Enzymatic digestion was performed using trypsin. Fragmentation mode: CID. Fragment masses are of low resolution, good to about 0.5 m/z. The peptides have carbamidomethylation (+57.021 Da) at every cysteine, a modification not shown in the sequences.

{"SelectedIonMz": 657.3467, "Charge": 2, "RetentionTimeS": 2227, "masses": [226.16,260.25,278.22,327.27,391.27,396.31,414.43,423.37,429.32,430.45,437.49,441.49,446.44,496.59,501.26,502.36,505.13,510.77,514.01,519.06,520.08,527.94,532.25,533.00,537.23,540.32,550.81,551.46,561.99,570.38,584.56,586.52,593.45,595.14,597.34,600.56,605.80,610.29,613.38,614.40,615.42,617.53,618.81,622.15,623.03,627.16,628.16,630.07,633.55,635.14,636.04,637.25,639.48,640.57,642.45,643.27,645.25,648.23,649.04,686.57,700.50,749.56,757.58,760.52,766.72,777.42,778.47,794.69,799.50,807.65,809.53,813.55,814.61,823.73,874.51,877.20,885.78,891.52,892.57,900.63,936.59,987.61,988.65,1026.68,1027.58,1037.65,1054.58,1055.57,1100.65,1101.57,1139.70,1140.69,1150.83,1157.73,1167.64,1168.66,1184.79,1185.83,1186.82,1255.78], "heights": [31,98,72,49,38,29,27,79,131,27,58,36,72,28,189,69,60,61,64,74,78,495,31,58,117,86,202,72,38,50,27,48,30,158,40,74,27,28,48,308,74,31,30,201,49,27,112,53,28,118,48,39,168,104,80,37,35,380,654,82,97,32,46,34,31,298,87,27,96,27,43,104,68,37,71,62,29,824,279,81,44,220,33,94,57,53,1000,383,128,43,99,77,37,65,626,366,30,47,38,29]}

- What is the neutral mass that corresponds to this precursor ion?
  M = (m/z − 1.00728) × 2 = 1312.679 Da.

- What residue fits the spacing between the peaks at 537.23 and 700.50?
  The interval measures 163.27 and matches tyrosine (Y), residue mass 163.06.

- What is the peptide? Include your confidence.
  RQSEIYNYIK
Match confidence: very high, 98%

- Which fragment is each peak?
  1054.58 b8; 891.52 b7; 1167.64 b9; 527.94 b8²⁺; 1055.57 b8 isotope; 648.23 parent-H2O²⁺; 1168.66 b9 isotope; 614.40 b5; 777.42 b6; 892.57 b7 isotope; 501.26 b4; 537.23 y4; 813.55 y6; 1139.70 y9-H2O or a9; 260.25 y2; 700.50 y5; 778.47 b6 isotope; 423.37 y3; 615.42 b5 isotope; 874.51 b7-NH3; 502.36 b4 isotope; 814.61 y6 isotope; 1157.73 y9; 597.34 b5-NH3

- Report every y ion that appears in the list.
  y2, y3, y4, y5, y6 and y9.

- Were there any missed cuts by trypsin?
  1, namely after R1.

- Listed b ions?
  b4, b5, b6, b7, b8 and b9.